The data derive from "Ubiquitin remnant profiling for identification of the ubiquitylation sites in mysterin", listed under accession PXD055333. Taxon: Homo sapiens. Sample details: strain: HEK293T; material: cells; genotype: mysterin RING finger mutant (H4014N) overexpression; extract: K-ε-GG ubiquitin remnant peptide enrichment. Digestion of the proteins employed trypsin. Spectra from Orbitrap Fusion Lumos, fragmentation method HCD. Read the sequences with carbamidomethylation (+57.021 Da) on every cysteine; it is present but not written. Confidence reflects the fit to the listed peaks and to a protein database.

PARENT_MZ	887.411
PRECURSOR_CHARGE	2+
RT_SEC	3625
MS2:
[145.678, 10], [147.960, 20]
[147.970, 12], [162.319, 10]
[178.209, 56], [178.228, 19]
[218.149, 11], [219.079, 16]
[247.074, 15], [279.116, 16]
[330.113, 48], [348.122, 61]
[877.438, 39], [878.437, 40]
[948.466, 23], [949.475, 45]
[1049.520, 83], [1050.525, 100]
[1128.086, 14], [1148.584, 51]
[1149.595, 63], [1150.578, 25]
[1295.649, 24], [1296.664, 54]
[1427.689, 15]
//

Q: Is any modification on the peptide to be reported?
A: Yes. Present: a diglycine remnant of ubiquitin on K10.

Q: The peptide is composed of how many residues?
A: 15 amino acid residues.

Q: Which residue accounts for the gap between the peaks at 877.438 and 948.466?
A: The gap comes to 71.028. The residue that fits is alanine (A), residue mass 71.037.

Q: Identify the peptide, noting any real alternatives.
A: DMTMFVTASK(+114.04)DNTAK (98%)

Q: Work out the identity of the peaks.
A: 1050.525 is y(9) 13C; 1049.520 is y(9); 1149.595 is y(10) 13C; 348.122 is b(3); 1148.584 is y(10); 330.113 is b(3)-H2O; 878.437 is y(7) 13C; 877.438 is y(7); 1295.649 is y(11); 948.466 is y(8); 279.116 is internal MF; 219.079 is a(2); 247.074 is b(2); 218.149 is y(2)